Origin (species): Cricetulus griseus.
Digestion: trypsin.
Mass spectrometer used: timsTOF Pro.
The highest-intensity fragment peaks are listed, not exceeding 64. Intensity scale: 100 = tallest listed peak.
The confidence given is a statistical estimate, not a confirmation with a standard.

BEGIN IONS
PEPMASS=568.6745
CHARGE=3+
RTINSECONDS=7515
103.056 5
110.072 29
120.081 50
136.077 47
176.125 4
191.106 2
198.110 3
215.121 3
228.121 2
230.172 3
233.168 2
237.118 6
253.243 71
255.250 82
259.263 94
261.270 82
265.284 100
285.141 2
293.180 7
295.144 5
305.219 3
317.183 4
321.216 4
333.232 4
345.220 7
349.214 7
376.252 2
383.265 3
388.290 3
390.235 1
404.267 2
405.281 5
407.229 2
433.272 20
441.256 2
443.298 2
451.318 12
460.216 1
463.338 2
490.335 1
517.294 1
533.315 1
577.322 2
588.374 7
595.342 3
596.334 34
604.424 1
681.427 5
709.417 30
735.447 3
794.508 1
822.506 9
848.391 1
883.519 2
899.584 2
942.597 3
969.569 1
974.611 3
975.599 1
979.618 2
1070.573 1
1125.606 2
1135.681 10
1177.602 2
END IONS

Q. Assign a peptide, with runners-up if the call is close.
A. [TMTpro]-QYLLFFHK[TMTpro]
Certainty: 99%

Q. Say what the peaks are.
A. imm(H) = 110.072; imm(F) = 120.081; imm(Y) = 136.077; int(YLL) = 390.235; a1+ = 405.281; b1+ = 433.272; y1+ = 451.318; y2+ = 588.374; b2+ = 596.334; a3+ = 681.427; b3+ = 709.417; y3+ = 735.447; a4+ = 794.508; b4+ = 822.506; b5+ = 969.569

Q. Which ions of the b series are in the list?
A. b1, b2, b3, b4 and b5.

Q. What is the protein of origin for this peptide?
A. Calcium uniporter protein (Mcu, A0A9J7EVL2), residues 302 to 309.

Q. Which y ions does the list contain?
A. y1, y2 and y3.

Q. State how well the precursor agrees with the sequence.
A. The computed m/z is 568.6758; the error is therefore -2.3 ppm.